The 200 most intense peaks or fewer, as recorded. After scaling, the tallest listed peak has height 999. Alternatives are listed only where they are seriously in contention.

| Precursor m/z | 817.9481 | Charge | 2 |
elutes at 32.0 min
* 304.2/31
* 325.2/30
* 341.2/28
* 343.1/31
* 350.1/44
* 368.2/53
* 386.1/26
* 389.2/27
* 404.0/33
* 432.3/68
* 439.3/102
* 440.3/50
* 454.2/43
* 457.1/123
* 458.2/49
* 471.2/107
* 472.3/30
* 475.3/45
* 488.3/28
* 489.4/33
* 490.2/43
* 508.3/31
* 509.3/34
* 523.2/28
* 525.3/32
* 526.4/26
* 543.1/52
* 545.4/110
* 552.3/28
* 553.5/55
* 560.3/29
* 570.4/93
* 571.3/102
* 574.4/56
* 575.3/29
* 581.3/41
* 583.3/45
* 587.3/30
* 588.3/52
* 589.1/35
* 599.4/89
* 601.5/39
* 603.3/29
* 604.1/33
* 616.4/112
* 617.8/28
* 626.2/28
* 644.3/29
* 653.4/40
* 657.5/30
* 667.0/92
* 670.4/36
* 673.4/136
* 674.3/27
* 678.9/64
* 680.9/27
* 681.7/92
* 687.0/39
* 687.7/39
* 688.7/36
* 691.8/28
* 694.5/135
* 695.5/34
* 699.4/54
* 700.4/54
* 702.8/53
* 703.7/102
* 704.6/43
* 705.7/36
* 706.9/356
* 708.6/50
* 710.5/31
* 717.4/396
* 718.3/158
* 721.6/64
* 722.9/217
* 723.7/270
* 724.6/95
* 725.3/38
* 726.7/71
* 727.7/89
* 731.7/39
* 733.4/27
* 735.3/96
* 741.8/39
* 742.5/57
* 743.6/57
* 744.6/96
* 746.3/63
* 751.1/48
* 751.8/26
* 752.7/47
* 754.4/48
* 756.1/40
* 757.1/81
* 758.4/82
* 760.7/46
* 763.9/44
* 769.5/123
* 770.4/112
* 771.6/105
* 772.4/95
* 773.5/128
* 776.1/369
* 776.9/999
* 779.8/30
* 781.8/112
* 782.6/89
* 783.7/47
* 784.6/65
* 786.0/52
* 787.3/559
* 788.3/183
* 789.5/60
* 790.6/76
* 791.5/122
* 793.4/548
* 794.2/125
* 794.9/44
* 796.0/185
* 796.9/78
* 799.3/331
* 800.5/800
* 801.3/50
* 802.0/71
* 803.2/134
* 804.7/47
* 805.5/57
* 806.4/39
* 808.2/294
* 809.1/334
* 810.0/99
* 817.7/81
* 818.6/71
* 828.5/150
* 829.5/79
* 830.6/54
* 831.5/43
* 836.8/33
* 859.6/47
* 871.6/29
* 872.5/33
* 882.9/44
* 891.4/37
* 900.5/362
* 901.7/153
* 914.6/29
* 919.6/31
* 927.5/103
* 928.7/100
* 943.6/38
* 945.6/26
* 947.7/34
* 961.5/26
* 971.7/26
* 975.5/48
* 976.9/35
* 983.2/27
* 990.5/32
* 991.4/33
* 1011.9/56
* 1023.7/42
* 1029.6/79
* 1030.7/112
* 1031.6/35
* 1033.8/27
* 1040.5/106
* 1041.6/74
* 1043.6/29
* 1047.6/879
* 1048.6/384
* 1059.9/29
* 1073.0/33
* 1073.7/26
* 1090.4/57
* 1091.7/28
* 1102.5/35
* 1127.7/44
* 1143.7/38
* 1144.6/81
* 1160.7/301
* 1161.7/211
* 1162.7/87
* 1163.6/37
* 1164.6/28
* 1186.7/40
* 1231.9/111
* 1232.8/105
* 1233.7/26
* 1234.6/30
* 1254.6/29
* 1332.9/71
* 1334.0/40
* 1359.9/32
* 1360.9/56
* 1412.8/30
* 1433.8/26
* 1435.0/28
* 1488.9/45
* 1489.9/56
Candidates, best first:
1) SNTTAIFINQIREK, 65%
2) SNTTALFINQIREK, 30%
The sequence fits with Ile and with Leu.
Matched peaks for the first candidate:
m/z 1047.6: y_8
m/z 787.3: y_6
m/z 717.4: y_12^2
m/z 1048.6: y_8 iso1
m/z 900.5: y_7
m/z 809.1: parent-H2O^2
m/z 1160.7: y_9
m/z 1161.7: y_9 iso1
m/z 788.3: y_6 iso1
m/z 901.7: y_7 iso1
m/z 673.4: y_5
m/z 457.1: b_5-H2O
m/z 769.5: y_6-H2O
m/z 616.4: y_10^2
m/z 1231.9: y_10
m/z 545.4: y_4
m/z 1232.8: y_10 iso1
m/z 571.3: b_6-NH3
m/z 735.3: b_7
m/z 570.4: b_6-H2O
m/z 667.0: y_11^2
m/z 1029.6: y_8-H2O
m/z 432.3: y_3
m/z 588.3: b_6
m/z 475.3: b_5
m/z 560.3: a_6
m/z 1435.0: y_12 iso1
m/z 674.3: y_5 iso1
m/z 1433.8: y_12

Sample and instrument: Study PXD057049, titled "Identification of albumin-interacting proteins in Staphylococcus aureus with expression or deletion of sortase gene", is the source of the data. Sampled organism(s): Staphylococcus aureus. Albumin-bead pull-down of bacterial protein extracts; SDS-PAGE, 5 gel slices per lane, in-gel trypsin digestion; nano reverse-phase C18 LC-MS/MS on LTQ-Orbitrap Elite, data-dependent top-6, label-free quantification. Conditions of this sample: genotype: srtA deletion; treatment: albumin bait; extract: albumin pull-down. The sample was digested using trypsin. Fragmentation: CID; instrument: LTQ Orbitrap Elite. MS2 resolution: low (0.5 m/z tolerance).